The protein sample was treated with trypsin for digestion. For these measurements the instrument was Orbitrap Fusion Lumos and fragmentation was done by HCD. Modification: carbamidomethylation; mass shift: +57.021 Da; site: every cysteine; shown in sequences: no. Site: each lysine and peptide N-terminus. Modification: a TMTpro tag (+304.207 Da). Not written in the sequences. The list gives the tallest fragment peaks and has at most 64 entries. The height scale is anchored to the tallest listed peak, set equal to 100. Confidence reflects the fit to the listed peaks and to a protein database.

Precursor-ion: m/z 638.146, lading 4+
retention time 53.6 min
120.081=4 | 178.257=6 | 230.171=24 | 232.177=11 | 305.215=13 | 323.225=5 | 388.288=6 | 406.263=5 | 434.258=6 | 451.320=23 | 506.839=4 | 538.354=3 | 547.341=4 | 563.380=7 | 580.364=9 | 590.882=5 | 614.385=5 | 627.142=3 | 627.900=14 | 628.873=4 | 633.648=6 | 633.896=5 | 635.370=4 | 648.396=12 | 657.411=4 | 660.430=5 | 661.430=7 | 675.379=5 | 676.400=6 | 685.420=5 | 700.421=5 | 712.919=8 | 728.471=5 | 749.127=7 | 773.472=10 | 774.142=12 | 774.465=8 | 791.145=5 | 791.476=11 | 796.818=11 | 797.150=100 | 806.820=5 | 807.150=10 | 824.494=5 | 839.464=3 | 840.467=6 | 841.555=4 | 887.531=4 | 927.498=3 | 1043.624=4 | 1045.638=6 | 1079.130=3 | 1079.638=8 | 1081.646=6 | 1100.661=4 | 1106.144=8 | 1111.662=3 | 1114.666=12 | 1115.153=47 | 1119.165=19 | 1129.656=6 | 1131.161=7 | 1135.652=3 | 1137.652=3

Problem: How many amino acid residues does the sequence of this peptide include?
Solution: Its length is 11 residues.

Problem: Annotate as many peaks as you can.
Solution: y1 (451.320) | y5++ (627.900) | cleaved tag (305.215) | b6++ (648.396) | y2 (580.364) | b7++ (712.919) | y4++ (563.380) | precursor-H2O++++ (633.648) | b1 (406.263) | y6++ (685.420) | b5++ (590.882) | b10+++ (700.421) | precursor-NH3++++ (633.896) | b3 (635.370) | y3++ (506.839) | b9+++ (657.411)

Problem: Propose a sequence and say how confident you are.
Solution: TQTLKDELKEK [confident]

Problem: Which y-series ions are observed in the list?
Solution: y1, y2, y3, y4, y5 and y6.

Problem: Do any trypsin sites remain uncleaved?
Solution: 2, on the C-terminal side of K5 and K9.

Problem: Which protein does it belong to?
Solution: Prostaglandin-H2 D-isomerase (Ptgds, O09114), residues 152 to 162.